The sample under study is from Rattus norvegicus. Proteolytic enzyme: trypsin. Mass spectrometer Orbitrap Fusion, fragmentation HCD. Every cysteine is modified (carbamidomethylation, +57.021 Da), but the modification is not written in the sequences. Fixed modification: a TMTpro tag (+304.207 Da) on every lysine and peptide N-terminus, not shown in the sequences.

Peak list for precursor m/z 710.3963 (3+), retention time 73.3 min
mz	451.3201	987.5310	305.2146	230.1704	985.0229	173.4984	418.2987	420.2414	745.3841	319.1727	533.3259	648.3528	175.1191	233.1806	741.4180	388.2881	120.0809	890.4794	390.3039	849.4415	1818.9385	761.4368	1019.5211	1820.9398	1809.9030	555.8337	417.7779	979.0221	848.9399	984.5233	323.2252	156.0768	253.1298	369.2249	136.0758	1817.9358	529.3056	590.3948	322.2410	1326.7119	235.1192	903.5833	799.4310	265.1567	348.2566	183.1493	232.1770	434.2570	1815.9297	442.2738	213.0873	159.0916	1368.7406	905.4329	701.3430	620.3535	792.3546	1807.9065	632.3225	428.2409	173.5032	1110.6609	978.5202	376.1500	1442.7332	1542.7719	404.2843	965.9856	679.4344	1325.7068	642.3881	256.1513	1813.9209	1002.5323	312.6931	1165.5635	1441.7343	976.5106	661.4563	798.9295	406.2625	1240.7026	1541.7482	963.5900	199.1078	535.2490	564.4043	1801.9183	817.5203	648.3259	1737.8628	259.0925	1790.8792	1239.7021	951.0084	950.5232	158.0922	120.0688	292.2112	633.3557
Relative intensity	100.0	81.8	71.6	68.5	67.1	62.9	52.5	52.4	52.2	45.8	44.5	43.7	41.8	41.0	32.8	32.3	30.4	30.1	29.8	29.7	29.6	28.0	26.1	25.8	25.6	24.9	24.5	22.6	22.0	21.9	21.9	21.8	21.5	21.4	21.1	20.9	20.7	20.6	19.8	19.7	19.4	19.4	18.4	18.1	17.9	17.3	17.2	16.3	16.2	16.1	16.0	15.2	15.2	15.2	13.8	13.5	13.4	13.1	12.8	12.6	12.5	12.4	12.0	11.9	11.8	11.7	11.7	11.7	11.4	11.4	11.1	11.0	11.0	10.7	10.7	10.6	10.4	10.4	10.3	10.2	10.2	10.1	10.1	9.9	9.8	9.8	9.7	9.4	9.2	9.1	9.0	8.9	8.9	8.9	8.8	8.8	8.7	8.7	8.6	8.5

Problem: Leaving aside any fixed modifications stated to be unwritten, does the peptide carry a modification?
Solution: The answer is no.

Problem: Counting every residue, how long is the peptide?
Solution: Residue count: 12.

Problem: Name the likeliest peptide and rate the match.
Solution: LDDIEEFENIRK - 99%

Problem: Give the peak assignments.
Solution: 120.0809 [imm(F)]; 305.2146 [cleaved tag]; 390.3039 [a1+]; 417.7779 [y4++]; 418.2987 [b1+]; 451.3201 [y1+]; 533.3259 [b2+]; 555.8337 [y6++]; 590.3948 [y2-NH3+]; 620.3535 [y7++]; 648.3528 [b3+]; 741.4180 [y9++]; 761.4368 [b4+]; 798.9295 [y10++]; 799.4310 [y10++ iso1]; 817.5203 [y4-NH3+]; 890.4794 [b5+]; 963.5900 [y5+]; 1019.5211 [b6+]; 1110.6609 [y6+]; 1239.7021 [y7+]; 1240.7026 [y7+ iso1]; 1368.7406 [y8+]

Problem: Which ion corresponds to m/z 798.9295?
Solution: You are looking at y10++ at m/z 798.9295, which corresponds to the last 10 residues (DIEEFENIRK), charge 2+.

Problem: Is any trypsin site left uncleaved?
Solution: Number missed: 1, directly after R11.

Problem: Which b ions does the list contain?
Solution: b1, b2, b3, b4, b5 and b6.